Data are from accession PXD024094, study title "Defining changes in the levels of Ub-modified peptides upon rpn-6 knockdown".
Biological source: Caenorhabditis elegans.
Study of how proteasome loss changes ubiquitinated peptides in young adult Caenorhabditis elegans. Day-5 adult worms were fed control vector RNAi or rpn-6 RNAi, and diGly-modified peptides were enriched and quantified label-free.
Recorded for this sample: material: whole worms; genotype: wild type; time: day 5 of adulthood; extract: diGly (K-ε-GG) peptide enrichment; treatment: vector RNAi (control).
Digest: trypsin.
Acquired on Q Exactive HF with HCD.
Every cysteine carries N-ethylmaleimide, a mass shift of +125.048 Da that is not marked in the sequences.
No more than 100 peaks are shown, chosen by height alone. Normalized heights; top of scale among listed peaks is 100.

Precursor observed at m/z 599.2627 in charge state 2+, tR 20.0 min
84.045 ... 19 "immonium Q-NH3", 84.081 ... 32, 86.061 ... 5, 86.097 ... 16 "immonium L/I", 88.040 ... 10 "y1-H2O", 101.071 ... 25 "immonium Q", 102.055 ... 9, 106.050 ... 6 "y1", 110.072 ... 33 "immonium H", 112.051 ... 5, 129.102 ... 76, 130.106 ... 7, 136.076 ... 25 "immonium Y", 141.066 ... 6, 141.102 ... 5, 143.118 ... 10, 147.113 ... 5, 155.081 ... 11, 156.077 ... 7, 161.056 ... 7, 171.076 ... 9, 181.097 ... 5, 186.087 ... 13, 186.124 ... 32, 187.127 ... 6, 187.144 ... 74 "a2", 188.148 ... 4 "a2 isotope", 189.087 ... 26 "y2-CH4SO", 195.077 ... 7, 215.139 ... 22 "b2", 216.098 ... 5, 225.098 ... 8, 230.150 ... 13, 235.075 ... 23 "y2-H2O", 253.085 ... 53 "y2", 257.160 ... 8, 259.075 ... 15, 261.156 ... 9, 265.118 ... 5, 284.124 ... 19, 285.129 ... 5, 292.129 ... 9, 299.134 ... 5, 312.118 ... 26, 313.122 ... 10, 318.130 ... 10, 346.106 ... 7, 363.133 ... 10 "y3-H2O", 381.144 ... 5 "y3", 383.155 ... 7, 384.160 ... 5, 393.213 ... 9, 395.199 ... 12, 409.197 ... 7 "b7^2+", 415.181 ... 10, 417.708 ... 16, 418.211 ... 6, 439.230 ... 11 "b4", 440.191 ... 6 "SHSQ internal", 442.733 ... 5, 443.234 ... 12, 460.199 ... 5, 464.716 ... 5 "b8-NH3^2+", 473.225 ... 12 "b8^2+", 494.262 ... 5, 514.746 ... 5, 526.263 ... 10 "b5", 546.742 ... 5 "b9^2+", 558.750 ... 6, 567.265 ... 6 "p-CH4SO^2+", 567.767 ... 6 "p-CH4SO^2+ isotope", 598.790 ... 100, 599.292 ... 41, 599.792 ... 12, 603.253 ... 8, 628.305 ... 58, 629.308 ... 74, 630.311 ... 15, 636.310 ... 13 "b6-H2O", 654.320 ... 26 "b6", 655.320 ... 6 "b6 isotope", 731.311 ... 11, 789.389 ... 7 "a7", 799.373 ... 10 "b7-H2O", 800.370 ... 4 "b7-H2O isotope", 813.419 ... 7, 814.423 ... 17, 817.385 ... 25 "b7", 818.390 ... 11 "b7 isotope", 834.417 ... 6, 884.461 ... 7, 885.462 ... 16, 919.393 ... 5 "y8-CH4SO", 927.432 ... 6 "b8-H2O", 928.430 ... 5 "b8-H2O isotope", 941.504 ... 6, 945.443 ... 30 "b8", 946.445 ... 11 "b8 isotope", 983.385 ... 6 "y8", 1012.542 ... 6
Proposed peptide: TISHSQYQM(ox)S [99%]
PTMs: oxidation on M9
Molecular formula: C49H76N14O19S
Mass error: -2.0 ppm
Explained intensity: 40%
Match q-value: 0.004
Observed mass: 1196.511 Da
Residues the ladder does not order: T1-I2, S3-H4